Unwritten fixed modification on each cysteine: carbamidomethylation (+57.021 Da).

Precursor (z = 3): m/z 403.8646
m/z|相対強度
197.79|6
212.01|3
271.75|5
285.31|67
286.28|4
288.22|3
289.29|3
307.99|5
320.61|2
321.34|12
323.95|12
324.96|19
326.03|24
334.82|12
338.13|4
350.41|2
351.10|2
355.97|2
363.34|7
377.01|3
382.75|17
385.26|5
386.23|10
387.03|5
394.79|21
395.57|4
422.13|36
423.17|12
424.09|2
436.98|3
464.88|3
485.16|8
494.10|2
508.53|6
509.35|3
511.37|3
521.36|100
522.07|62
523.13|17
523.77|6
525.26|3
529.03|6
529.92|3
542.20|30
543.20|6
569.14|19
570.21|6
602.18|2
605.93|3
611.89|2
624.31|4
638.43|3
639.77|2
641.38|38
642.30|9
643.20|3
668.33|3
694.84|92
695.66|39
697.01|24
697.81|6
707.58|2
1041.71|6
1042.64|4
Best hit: unknown
Precursor neutral mass: 1208.572 Da

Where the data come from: Sampled organism(s): Mus musculus. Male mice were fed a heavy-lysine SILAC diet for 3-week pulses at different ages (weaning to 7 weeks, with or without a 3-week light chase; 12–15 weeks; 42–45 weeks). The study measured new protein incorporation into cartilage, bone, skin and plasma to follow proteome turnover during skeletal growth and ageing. Experimental condition: treatment: pulsed SILAC heavy lysine diet. The peptides come from proteins digested with trypsin. Precursor fragmentation: CID. Fragment masses are of low resolution, good to about 0.5 m/z.